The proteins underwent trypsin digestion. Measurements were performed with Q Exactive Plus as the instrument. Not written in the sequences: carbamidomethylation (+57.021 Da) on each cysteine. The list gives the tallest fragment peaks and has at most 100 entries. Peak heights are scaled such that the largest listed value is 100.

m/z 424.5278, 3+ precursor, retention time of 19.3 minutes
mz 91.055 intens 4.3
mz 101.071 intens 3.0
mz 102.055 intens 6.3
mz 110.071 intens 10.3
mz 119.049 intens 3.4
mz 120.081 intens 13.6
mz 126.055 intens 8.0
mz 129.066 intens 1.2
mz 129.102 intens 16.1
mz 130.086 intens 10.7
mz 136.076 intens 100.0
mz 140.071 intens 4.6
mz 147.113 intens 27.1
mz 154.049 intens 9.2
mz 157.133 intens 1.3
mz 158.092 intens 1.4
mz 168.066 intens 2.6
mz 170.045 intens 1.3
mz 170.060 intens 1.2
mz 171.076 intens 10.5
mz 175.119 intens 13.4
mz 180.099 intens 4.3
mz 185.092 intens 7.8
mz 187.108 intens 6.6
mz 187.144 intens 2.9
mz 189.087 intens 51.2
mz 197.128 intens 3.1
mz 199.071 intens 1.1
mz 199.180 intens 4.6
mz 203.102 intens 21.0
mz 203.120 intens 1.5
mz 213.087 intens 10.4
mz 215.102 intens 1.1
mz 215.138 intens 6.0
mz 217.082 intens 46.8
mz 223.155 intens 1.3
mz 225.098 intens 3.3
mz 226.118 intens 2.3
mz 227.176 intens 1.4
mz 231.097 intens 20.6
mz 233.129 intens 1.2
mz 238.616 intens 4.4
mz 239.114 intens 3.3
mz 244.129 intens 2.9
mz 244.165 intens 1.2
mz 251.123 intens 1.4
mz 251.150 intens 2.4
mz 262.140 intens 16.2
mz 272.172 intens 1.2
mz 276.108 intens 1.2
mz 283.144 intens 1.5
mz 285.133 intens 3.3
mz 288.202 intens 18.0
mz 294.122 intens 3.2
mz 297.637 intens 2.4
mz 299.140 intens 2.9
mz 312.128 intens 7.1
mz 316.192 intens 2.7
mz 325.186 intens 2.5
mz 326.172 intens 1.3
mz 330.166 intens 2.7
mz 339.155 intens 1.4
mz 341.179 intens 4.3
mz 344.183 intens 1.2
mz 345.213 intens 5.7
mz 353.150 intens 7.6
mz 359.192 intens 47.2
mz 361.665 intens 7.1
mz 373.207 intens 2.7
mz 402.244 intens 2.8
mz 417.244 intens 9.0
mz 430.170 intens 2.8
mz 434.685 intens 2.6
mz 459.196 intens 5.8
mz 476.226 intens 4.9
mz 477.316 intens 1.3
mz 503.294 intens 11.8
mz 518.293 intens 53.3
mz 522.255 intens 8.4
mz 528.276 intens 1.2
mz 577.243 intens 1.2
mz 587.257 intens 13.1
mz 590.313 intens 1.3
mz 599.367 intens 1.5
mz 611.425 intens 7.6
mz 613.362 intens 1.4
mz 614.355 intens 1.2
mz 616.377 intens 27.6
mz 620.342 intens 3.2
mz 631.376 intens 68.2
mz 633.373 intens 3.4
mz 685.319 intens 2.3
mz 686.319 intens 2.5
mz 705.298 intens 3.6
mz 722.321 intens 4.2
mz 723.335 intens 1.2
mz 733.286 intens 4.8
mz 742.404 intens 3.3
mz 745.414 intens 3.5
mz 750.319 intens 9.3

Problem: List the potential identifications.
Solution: SSHFQYYPDK, confident

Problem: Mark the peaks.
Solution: imm Q 101.071, imm H 110.071, imm F 120.081, y1-18 129.102, y1-17 130.086, imm Y 136.076, y1 147.113, y3^2+ 180.099, y2-18 244.129, y2 262.140, b3-18 294.122, b3 312.128, y3-18 341.179, y3 359.192, b4 459.196, y4 522.255, b5 587.257, y5 685.319, a6 722.321, b6-17 733.286, b6 750.319

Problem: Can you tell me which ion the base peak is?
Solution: What appears at m/z 136.076 is imm Y, namely the immonium ion of tyrosine.